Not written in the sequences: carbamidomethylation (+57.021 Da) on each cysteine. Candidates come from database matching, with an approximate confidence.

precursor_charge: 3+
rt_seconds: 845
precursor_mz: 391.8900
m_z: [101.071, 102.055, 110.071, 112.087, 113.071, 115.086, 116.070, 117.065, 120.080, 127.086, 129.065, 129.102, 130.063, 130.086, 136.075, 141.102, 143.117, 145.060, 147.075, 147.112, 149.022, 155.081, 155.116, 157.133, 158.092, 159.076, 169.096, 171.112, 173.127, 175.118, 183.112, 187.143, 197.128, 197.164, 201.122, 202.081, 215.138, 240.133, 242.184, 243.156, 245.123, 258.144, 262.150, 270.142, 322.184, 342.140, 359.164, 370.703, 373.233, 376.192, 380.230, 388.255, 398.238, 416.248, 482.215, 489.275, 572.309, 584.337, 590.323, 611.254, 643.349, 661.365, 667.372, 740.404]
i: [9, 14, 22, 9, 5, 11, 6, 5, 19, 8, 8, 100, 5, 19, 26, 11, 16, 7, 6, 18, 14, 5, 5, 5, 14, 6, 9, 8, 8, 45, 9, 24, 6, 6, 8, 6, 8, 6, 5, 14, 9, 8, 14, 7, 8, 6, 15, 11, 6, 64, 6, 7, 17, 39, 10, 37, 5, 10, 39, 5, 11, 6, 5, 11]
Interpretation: KLSSPATLNSR
Est. probability: 99%
Molecular formula: C49H88N16O17 | Intensity explained: 53% | Source protein: Trypsin (P00761) | Residues whose order the peaks leave open: K1-L2
Assigned peaks: 175.12 [y1 +R]; 262.15 [y2 +S]; 376.19 [y3 +N]; 489.28 [y4 +L]; 590.32 [y5 +T]; 661.37 [y6 +A]; 242.18 [b2 +KL]; 416.25 [b4 +SS]; 584.34 [b6 +PA]; 158.09 [y1-NH3]; 245.12 [y2-NH3]; 359.16 [y3-NH3]; 572.31 [y5-H2O]; 643.35 [y6-H2O]; 740.40 [y7-H2O]; 370.70 [y7-H2O++]; 398.24 [b4-H2O]; 667.37 [b7-H2O]; 388.26 [a4]; 141.10 [internal-PA-CO]; 169.10 [internal-PA]; 173.13 [internal-LS-CO]; 183.11 [internal-LS-H2O]; 187.14 [internal-TL-CO]; 197.13 [internal-TL-H2O]; 201.12 [internal-LS]; 202.08 [internal-NS]; 215.14 [internal-TL]; 270.14 [internal-PAT]; 112.09 [R-NH3 immonium]

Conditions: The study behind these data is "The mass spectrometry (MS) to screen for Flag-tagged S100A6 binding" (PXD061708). Sample from Homo sapiens. Experimental condition: strain: HEK-293T; material: cell lysate; treatment: anti-Flag pull-down of Flag-S100A6; genotype: overexpression of Flag-S100A6; extract: anti-Flag immunoprecipitate, SDS-PAGE gel band. The digest was prepared with trypsin. Spectra were acquired by HCD fragmentation; the instrument was Q Exactive.